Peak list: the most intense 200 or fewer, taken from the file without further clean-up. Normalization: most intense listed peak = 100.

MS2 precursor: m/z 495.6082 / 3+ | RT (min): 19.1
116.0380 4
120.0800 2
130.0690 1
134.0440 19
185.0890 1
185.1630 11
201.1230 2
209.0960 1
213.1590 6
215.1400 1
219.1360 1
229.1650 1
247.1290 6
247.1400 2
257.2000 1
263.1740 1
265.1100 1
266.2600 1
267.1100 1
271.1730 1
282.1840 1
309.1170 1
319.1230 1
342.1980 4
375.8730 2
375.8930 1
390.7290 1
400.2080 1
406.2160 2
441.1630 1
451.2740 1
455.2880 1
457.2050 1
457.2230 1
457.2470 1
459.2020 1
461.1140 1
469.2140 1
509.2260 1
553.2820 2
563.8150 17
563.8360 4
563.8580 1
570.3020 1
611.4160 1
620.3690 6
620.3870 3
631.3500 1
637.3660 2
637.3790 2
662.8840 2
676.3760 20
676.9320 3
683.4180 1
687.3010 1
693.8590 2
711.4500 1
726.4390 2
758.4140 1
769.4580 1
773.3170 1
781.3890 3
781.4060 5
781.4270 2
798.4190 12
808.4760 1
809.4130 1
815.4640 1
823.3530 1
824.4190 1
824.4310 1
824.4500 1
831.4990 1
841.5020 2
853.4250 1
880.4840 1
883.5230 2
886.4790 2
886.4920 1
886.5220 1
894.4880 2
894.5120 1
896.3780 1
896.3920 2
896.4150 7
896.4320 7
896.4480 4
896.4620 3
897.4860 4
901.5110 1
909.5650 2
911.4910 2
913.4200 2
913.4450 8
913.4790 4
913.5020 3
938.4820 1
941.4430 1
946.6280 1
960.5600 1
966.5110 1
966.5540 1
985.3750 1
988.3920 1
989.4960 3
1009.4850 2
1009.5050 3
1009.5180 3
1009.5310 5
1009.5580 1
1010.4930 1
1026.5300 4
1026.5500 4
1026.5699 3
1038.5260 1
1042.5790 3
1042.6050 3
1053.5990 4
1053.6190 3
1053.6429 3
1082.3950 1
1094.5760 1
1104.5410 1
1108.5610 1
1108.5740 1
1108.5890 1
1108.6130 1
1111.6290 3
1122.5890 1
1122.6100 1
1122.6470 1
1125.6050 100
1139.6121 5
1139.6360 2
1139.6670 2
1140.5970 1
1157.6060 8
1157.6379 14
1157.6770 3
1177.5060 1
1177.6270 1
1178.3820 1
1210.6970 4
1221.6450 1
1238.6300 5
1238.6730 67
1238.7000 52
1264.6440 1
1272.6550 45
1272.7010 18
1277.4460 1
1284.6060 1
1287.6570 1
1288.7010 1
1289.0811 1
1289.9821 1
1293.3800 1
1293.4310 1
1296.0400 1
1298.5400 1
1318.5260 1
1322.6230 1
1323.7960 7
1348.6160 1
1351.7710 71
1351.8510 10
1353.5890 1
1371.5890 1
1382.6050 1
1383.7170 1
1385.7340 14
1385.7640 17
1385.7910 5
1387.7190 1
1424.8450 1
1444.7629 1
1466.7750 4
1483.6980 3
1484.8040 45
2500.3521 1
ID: VIDDRAARLDILD
Assignment confidence: almost certain, 99%
Modifications: none | Chemical formula: C63H109N19O22 | Calculated mass: 1483.7995 Da | Error: +2.2 ppm | Intensity explained: 56% | Backbone bonds with an ion: 10 of 12 | Precursor neutral mass: 1483.803 Da | Order taken from the database: A7-R8, L9-D10
Peak assignments:
134.0440 y1
247.1290 y2
815.4640 y7
886.4920 y8
1042.6050 y9
1157.6379 y10
1272.6550 y11
1385.7340 y12
213.1590 b2
897.4860 b8
1125.6050 b10
1238.6730 b11
1351.7710 b12
676.3760 b12²⁺
342.1980 y3-H2O
457.2230 y4-H2O
570.3020 y5-H2O
798.4190 y7-NH3
1139.6121 y10-H2O
1140.5970 y10-NH3
1108.5610 b10-NH3
1221.6450 b11-NH3
185.1630 a2
1484.8040 p
455.2880 int. LDIL

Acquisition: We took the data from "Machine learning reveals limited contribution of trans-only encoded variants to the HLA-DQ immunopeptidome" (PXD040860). Species sampled: Homo sapiens. Recorded for this sample: run type: fraction series; strain: IHW09090; material: HLA-homozygous B lymphoblastoid cells; medium: RPMI with 15% fetal bovine serum and sodium pyruvate; extract: HLA-DQ-bound peptides (SPVL3 antibody affinity eluate); fraction: RP-HPLC fraction 21. Digestion enzyme: none used. Acquired on TripleTOF 5600.